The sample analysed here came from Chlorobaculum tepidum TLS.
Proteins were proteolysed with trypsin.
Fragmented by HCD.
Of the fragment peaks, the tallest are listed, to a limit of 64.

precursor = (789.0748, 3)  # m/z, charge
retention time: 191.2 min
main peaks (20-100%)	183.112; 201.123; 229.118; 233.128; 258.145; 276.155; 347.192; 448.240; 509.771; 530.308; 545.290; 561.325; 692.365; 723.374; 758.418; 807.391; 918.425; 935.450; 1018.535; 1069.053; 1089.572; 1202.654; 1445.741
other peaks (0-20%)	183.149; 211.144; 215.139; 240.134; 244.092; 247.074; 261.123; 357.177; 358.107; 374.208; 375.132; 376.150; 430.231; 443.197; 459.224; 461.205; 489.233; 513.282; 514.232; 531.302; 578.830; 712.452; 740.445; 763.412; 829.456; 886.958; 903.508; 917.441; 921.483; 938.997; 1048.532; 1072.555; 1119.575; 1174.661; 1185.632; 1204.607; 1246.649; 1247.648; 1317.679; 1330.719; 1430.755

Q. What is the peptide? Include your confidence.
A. {"IDPYLRPLYDALQDMLTAEK": "highly likely, 85%", "IDPYLRPYLDALQDMLTAEK": "less likely, 15%"}
Two adjacent residues could be the other way round.

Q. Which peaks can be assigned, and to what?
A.
183.15,int(PL-CO)
201.12,a2
211.14,int(PL)
215.14,int(LT)
229.12,b2
233.13,int(PY-CO)
244.09,int(QD)
247.07,int(DM)
258.15,y2-H2O
261.12,int(PY)
276.16,y2
347.19,y3
357.18,int(LQD)
374.21,int(PYL)
375.13,int(QDM)
376.15,int(DPY)
430.23,y4-H2O
448.24,y4
459.22,y8-H2O^2+
461.21,int(DMLT)
489.23,b4
530.31,int(PYLR)
561.33,y5
692.37,y6
740.45,int(PYLRPL)
758.42,b6
807.39,y7
917.44,y8-H2O
918.43,y8-NH3
935.45,y8
939.00,y16^2+
1048.53,y9
1069.05,y18^2+
1119.58,y10
1246.65,b10
1247.65,b10 13C
1317.68,b11
1430.76,b12

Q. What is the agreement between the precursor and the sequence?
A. Compared with the calculated m/z (789.0751), the error amounts to -0.4 ppm.

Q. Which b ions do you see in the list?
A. b2, b4, b6, b10, b11 and b12.